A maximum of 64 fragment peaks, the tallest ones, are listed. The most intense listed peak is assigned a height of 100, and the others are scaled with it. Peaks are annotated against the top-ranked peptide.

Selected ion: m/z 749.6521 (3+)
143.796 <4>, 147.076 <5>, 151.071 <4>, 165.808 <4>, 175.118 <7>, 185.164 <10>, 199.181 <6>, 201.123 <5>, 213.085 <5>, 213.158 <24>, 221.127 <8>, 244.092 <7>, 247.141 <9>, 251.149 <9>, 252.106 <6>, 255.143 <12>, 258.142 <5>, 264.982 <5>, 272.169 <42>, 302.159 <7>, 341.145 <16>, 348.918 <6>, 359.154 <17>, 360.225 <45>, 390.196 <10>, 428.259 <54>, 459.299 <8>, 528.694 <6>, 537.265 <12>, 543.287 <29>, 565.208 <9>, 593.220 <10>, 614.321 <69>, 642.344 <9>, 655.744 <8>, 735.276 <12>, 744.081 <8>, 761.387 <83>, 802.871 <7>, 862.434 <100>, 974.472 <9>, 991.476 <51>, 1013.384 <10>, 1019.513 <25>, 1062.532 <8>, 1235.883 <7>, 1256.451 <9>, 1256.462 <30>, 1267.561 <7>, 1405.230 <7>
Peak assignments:
| m/z | ion |
|---|---|
| 175.12 | y1 |
| 272.17 | y2 |
| 428.26 | y4 |
| 543.29 | y5 |
| 614.32 | y6 |
| 761.39 | y7 |
| 862.43 | y8 |
| 991.48 | y9 |
| 1062.53 | y10 |
| 251.15 | b2 |
| 1013.38 | b7 |
| 593.22 | b9²⁺ |
| 1256.46 | b10 |
| 255.14 | y2-NH3 |
| 244.09 | internal GAD |
| 341.15 | internal PGAD |
| 359.15 | internal GAET |
Assignment: HLC[+305.0682]EPGADGAETFADGVPR
Confidence in the match: very low, 35%

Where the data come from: Sample organism: Homo sapiens. The study develops a BioID proximity-labelling design for endogenous p53 in which a T2A-BirA* module is knocked into the TP53 locus and a base editor converts T2A cleavage into a p53-BirA* fusion, giving isogenic control and bait populations. Endogenous-design samples are compared with forced overexpression of p53-BirA* and parental controls by label-free quantification after doxorubicin treatment, in biological triplicate. Sample conditions: strain: HCT116; material: cells; treatment: doxorubicin and biotin; dose: doxorubicin 1 µM; biotin 50 µM; time: 24 h; medium: McCoy's 5A with dialyzed FBS; extract: streptavidin enrichment of biotinylated proteins. The sample was digested using trypsin. The mass spectrometer was Q Exactive. Multiply charged fragments may be listed at their singly charged m/z, since the data were charge-deconvoluted.